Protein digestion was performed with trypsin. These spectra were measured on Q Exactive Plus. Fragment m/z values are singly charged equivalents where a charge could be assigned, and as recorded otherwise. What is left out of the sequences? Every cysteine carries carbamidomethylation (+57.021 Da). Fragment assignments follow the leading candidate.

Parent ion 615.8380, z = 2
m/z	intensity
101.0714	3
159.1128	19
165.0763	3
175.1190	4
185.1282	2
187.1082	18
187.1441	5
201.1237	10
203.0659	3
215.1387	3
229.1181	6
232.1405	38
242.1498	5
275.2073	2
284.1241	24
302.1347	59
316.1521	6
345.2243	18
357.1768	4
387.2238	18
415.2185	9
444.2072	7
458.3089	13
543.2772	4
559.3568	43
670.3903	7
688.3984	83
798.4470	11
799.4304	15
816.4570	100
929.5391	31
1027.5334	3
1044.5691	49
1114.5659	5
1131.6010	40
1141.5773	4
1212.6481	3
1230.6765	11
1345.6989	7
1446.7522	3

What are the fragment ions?
175.1190 y1 +R; 232.1405 y2 +G; 345.2243 y3 +I; 458.3089 y4 +L; 559.3568 y5 +T; 688.3984 y6 +E; 816.4570 y7 +Q; 929.5391 y8 +L; 1044.5691 y9 +D; 1131.6010 y10 +S; 187.1082 b2 +VS; 302.1347 b3 +D; 415.2185 b4 +L; 543.2772 b5 +Q; 670.3903 y6-18; 798.4470 y7-18; 799.4304 y7-17; 1027.5334 y9-17; 1114.5659 y10-17; 284.1241 b3-18; 159.1128 a2; 387.2238 a4; 1230.6765 prec; 187.1441 TL-28 internal; 201.1237 DL-28 internal; 203.0659 SD internal; 215.1387 TL internal; 229.1181 DL internal; 242.1498 LQ internal; 316.1521 SDL internal; 357.1768 DLQ internal; 444.2072 SDLQ internal; 101.0714 immonium Q

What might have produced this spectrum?
VSDLQETLIGR
ID confidence: 99%

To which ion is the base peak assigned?
Peak at m/z 816.4570, assigned y7: the last 7 residues (QETLIGR), charge 1+.

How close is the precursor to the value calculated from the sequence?
The m/z calculates to 615.8381, so the error is -0.1 ppm.

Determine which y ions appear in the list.
y1, y2, y3, y4, y5, y6, y7, y8, y9 and y10.

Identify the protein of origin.
Chain length determinant protein (wzzB, P76372), residues 88 to 98.